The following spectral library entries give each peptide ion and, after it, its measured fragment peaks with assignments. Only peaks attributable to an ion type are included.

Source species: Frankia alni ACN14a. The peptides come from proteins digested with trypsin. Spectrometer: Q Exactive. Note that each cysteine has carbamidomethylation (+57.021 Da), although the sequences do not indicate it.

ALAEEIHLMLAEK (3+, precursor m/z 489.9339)
102.0554 6 imm(E)
110.0717 14 imm(H)
129.1025 12 y1-H2O
130.0867 9 y1-NH3
147.1128 18 y1
157.1336 100 a2
173.0925 15 int AE-CO
185.1286 34 b2
201.0872 26 int AE
251.1499 9 int IH
258.1444 8 y2-H2O
276.1544 6 y2
330.1293 19 int AEE
347.1903 8 y3
421.2334 15 y7²⁺
460.2773 6 y4
477.7770 5 y8²⁺
533.2917 6 y9-H2O²⁺
542.2955 6 y9²⁺
591.3186 10 y5
597.8125 7 y10-H2O²⁺
606.8198 7 y10²⁺
642.3376 23 y11²⁺
704.4009 18 y6
841.4588 22 y7
954.5427 6 y8
1083.5795 5 y9
Est. probability: 99%

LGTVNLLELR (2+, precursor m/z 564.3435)
86.0971 64 imm(L/I)
143.1179 6 a2
159.0771 6 int GT
171.1131 21 b2
173.1287 23 int TV-CO
175.1193 23 y1
183.1133 10 int TV-H2O
200.1395 5 int NL-CO
201.1236 11 int TV
214.1190 9 int VN
228.1340 8 int NL
254.1501 26 b3-H2O
272.1606 22 b3
288.2032 35 y2
353.2207 7 b4-H2O
417.2461 21 y3
468.2473 6 b5-NH3
470.2820 7 y8-H2O²⁺
498.7943 5 y9-H2O²⁺
530.3304 49 y4
643.4142 30 y5
740.4309 8 y6-NH3
757.4572 100 y6
856.5253 29 y7
957.5724 12 y8
996.5873 4 y9-H2O
1014.5955 28 y9
Est. probability: 99%

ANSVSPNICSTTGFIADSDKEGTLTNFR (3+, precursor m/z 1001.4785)
212.1031 29 int PN
255.1088 67 b3-H2O
273.1194 49 b3
325.1872 18 int PNI
354.1772 24 b4-H2O
412.2198 13 int SPNI
441.2094 14 b5-H2O
442.1945 11 b5-NH3
459.2207 11 b5
485.2195 11 int PNIC
537.2795 15 y4
808.4311 35 y7
885.9368 13 y16²⁺
936.4628 13 y17²⁺
937.4731 27 y8
986.9837 12 y18²⁺
1030.5012 32 y19²⁺
1065.5746 28 y9
1102.0074 12 y20-NH3²⁺
1110.5198 69 y20²⁺
1167.0652 29 y21²⁺
1224.0817 16 y22²⁺
1264.0984 20 y23-NH3²⁺
1267.6284 41 y11
1272.6022 100 y23²⁺
1307.6157 13 y24-NH3²⁺
1316.1201 60 y24²⁺
1382.6522 23 y12
1453.6947 50 y13
1566.7775 26 y14
1713.8480 11 y15
1770.8774 22 y16
1871.9261 15 y17
Est. probability: 99%